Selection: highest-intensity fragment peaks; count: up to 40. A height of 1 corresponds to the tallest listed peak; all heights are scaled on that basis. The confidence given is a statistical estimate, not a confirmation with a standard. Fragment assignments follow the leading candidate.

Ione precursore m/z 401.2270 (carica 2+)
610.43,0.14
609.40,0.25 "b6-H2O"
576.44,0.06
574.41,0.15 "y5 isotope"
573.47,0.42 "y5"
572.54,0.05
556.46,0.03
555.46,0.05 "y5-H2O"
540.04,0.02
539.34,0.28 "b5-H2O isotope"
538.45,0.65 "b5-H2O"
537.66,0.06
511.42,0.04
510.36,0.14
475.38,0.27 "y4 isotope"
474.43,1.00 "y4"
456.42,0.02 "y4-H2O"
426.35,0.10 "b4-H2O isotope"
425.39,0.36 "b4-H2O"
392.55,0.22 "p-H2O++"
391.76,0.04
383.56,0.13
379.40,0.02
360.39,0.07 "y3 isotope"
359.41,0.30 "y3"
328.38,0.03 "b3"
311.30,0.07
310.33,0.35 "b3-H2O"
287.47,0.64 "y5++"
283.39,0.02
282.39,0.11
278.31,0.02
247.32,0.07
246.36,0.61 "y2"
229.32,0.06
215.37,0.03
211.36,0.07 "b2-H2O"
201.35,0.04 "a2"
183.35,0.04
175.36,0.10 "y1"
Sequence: EVVDLAR (almost certain, 99%)
Calculated monoisotopic mass: 800.4392 Da; Precursor error: +0.3 ppm; Cleavages seen: 5 of 6; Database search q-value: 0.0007; Neutral mass: 800.439 Da; Order not fixed by the main ion series: E1-V2

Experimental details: The analysed material came from Selaginella moellendorffii. Digestion enzyme: trypsin. MS instrument: Orbitrap Fusion Lumos. Low-resolution MS/MS; allow 0.5 m/z on fragment masses.